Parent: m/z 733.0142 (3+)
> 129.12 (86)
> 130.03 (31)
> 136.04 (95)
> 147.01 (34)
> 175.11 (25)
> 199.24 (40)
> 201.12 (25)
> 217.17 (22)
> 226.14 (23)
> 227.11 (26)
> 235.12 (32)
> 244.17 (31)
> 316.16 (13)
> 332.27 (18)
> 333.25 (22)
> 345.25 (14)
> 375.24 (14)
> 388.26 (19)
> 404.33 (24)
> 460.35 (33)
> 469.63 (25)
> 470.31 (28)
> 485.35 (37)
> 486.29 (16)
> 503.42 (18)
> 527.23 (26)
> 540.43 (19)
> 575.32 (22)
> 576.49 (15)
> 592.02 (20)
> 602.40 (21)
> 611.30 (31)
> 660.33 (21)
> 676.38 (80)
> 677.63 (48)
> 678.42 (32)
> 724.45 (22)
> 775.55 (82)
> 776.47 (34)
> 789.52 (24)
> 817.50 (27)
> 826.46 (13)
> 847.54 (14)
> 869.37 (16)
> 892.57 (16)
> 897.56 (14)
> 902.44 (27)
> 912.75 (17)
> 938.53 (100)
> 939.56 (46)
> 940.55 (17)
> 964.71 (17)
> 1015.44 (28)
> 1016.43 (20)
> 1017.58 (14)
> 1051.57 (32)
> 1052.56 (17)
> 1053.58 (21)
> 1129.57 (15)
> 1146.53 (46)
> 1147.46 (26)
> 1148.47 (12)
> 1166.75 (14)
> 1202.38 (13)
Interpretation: MDKYNFDTMIYVTDKGQK
Confidence in the match: 99%
Alternatives: n/a
Calculated monoisotopic mass: 2196.0231 Da
Protein match: Probable arginine--tRNA ligase, mitochondrial (RARS2, Q5T160)
Residues: 334-351
Measured neutral mass: 2196.021 Da
Order not fixed by the main ion series: M1-K3, Y4-T8, G16-Q17
Explained peaks: y1-H2O 129.12 | imm. Y 136.04 | y1 147.01 | y3 332.27 | b3 375.24 | y7++ 388.26 | y4 460.35 | y5 575.32 | y10++ 592.02 | y6 676.38 | y7 775.55 | y7 M+1 776.47 | b14++ 869.37 | y8 938.53 | y8 M+1 939.56 | b8 1015.44 | b8 M+1 1016.43 | y9 1051.57 | y9 M+1 1052.56 | b9 1146.53 | b9 M+1 1147.46

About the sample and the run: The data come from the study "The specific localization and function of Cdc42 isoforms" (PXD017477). The biological material was derived from Homo sapiens. GFP-Trap pull-down from transfected HEK cell lysates, on-bead trypsin/LysC digestion, C18 StageTip desalting; nanoLC C18 50 cm, 100 min gradient, Orbitrap Fusion with HCD and ion-trap MS/MS; Sequest HT/Proteome Discoverer search results (.msf). Sample details: strain: HEK; material: cell lysate; extract: GFP-Trap immunoprecipitation, on-bead trypsin/LysC digest; time: 2 days after transfection. Cleaved with trypsin. Fragmentation was carried out by HCD, with Orbitrap Fusion as the instrument. Low-resolution MS/MS; allow 0.5 m/z on fragment masses.